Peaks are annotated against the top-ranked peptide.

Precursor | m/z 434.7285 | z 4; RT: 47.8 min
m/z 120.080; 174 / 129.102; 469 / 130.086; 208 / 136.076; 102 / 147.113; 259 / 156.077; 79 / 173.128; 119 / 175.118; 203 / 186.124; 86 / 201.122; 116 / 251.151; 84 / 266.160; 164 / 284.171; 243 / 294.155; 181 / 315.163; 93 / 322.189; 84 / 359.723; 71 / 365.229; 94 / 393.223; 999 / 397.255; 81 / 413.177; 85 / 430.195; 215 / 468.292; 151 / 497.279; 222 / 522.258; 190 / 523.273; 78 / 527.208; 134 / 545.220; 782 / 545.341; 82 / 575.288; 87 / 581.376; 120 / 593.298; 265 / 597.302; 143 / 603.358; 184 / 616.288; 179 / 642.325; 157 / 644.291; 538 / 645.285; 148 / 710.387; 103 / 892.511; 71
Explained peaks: [(129.102, "y1-H2O"), (130.086, "y1-NH3"), (147.113, "y1"), (173.128, "int(VT-CO)"), (186.124, "b2"), (201.122, "int(VT)"), (251.151, "int(HL)"), (266.160, "y2-H2O"), (284.171, "y2"), (315.163, "b3"), (322.189, "int(HLA)"), (359.723, "y6^2"), (397.255, "y3"), (413.177, "int(TSSH)"), (430.195, "b4"), (468.292, "y4"), (497.279, "y9^2"), (527.208, "b5-H2O"), (545.220, "b5"), (581.376, "y5"), (644.291, "b6"), (892.511, "y8")]
Suggested sequence: KGEDDVVTSSHLAIHK
Estimated probability: 0.99
Modified residues: none | Molecular formula: C74H122N22O26 | Observed mass: 1734.885 Da

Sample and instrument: Sample from Rattus norvegicus. The enzyme used for digestion was trypsin. Instrument: Q Exactive.